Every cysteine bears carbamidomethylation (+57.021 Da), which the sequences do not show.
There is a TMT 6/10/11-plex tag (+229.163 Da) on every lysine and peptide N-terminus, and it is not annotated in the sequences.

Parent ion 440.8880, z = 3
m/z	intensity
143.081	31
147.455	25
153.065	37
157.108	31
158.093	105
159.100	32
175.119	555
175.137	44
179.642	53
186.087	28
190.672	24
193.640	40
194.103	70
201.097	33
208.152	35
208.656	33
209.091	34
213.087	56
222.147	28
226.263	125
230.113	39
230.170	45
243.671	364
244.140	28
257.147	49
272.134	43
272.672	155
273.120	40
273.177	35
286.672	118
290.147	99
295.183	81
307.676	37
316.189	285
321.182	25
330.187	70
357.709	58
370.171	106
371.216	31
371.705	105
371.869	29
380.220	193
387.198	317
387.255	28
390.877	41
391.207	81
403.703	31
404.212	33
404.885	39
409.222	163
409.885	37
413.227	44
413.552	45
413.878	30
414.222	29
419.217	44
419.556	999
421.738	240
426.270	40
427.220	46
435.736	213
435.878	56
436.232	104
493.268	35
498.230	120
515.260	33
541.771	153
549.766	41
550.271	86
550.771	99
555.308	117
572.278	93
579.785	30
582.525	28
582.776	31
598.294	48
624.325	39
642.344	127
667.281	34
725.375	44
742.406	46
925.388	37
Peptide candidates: {"RGESM(+15.99)QPN(+0.98)R": 0.99}
Modifications: oxidation on M5 and deamidation on N8
Mass error: -2.5 ppm
Matched intensity: 44%
Backbone bonds with an ion: 8 of 8
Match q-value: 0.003
Species: Homo sapiens
Order taken from the database: none
Ions assigned: 175.119 (y1), 290.147 (y2), 387.198 (y3), 194.103 (y3(2+)), 515.260 (y4), 193.640 (b1(2+)), 222.147 (b2(2+)), 286.672 (b3(2+)), 330.187 (b4(2+)), 403.703 (b5(2+)), 157.108 (y1-H2O), 158.093 (y1-NH3), 272.134 (y2-H2O), 273.120 (y2-NH3), 370.171 (y3-NH3), 498.230 (y4-NH3), 598.294 (y5-CH4SO), 426.270 (b2-NH3), 555.308 (b3-NH3), 642.344 (b4-NH3), 321.182 (b4-H2O(2+)), 742.406 (b5-CH4SO), 419.556 (p-CH4SO(3+)), 230.170 (tag ion)

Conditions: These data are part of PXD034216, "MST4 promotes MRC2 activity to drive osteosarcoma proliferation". In terms of species, the sample is from Homo sapiens. Experimental condition: strain: SaOS-2; material: osteosarcoma cells; tmt mix: MST4 overexpression and empty vector control, three replicates each. Protein digestion was performed with trypsin. How were the spectra acquired? On Orbitrap Fusion, using HCD.